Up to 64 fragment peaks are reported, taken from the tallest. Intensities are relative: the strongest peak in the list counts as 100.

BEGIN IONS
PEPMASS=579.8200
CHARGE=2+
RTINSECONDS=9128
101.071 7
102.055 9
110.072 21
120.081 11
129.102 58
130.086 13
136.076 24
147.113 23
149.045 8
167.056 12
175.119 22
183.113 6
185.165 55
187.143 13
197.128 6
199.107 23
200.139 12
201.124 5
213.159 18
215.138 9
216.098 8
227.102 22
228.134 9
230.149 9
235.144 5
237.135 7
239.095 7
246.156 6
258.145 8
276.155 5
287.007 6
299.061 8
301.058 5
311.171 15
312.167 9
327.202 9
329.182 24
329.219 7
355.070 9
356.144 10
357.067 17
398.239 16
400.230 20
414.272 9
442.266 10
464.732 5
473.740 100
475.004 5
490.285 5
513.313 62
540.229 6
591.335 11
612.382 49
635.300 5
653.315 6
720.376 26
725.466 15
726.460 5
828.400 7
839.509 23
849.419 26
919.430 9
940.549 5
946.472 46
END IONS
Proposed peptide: LVPEETTLEK
How sure: 90%
Mods: none | Calculated mass: 1157.6180 Da | Error: +6.4 ppm | Intensity explained: 41% | Protein match: Protein SPMIP7 (SPMIP7, A4D263) | Location: 258-267 | Observed mass: 1157.625 Da | Order taken from the database: L1-V2, T7-L8
Peak identities:
* 102.055 = immonium E
* 129.102 = y1-H2O
* 130.086 = y1-NH3
* 147.113 = y1
* 185.165 = a2
* 213.159 = b2
* 258.145 = y2-H2O
* 276.155 = y2
* 356.144 = internal-PEE
* 464.732 = y8-H2O++
* 473.740 = y8++
* 490.285 = y4
* 591.335 = y5
* 720.376 = y6
* 849.419 = y7
* 946.472 = y8

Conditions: Taxon: Homo sapiens. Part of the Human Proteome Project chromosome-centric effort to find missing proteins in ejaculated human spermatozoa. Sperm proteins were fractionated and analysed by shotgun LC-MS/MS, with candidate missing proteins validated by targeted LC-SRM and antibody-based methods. The sample: material: ejaculated spermatozoa. Proteolysis: trypsin. The peptide ions were fragmented by HCD.